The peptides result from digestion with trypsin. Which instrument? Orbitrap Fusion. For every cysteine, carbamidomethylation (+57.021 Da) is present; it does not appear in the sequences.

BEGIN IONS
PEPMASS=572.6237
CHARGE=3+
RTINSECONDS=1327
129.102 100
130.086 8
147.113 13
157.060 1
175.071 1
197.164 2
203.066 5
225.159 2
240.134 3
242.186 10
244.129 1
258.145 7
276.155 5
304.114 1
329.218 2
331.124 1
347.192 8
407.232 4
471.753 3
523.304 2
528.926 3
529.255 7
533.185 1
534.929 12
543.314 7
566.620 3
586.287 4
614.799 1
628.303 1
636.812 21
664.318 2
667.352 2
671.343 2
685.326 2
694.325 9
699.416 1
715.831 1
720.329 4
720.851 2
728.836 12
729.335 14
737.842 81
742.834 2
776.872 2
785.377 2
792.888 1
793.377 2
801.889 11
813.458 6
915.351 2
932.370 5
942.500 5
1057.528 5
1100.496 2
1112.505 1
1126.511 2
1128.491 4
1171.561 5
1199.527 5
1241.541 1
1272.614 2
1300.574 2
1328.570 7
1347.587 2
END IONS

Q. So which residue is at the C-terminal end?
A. Lysine [K].

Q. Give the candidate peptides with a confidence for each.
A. LKSDTNDENRPVAEK
Estimated probability: 0.99

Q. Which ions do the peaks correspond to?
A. 129.102 [y1-18]; 130.086 [y1-17]; 147.113 [y1]; 175.071 [internal SD-28]; 203.066 [internal SD]; 225.159 [b2-17]; 242.186 [b2]; 258.145 [y2-18]; 276.155 [y2]; 304.114 [internal SDT]; 329.218 [b3]; 331.124 [internal DTN]; 347.192 [y3]; 407.232 [y7^2+]; 471.753 [y8^2+]; 534.929 [y14^3+]; 543.314 [y5]; 566.620 [p-18^3+]; 586.287 [y10^2+]; 628.303 [y11-17^2+]; 636.812 [y11^2+]; 694.325 [y12^2+]; 699.416 [y6]; 720.851 [b13^2+]; 728.836 [y13-18^2+]; 729.335 [y13-17^2+]; 737.842 [y13^2+]; 776.872 [b14-17^2+]; 785.377 [b14^2+]; 792.888 [y14-18^2+]; 793.377 [y14-17^2+]; 801.889 [y14^2+]; 813.458 [y7]; 942.500 [y8]; 1057.528 [y9]; 1171.561 [y10]; 1272.614 [y11]